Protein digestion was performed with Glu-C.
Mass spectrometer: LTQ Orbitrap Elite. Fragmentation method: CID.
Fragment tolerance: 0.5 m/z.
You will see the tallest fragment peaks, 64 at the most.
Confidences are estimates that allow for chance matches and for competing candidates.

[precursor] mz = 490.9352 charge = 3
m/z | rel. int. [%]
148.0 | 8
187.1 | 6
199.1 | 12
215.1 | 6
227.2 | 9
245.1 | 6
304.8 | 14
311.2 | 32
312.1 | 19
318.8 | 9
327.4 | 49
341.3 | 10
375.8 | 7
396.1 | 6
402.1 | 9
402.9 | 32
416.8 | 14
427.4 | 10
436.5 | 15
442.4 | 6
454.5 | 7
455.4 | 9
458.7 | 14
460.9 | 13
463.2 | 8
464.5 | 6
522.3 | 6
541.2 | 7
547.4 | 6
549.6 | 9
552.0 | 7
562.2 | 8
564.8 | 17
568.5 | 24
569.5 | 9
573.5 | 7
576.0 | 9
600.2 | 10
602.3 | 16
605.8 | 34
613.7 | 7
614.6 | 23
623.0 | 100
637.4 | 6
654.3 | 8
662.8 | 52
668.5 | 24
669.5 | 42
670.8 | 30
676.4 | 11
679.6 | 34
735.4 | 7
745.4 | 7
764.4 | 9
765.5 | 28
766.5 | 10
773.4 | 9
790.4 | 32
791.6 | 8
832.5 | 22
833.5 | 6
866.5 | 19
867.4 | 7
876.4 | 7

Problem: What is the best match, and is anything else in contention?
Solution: ILKNVLNERENE
Est. probability: 0.99
Other contenders: none found

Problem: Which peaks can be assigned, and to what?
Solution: 148.0 y1, 199.1 a2, 227.2 b2, 245.1 y2-NH3, 327.4 a3, 341.3 b6^2, 547.4 y4, 568.5 b5, 569.5 b5 M+1, 605.8 b10^2, 623.0 y10^2, 662.8 b11^2, 676.4 y5, 679.6 y11^2, 790.4 y6

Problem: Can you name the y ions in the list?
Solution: y1, y4, y5, y6, y10 and y11.

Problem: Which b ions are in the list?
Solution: b2, b5, b6, b10 and b11.

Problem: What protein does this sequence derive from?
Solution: NASP-related protein sim3 (sim3, Q9USQ4), residues 276 to 287.

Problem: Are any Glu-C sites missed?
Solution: Missed cleavages: 2; C-terminal to E8 and E10.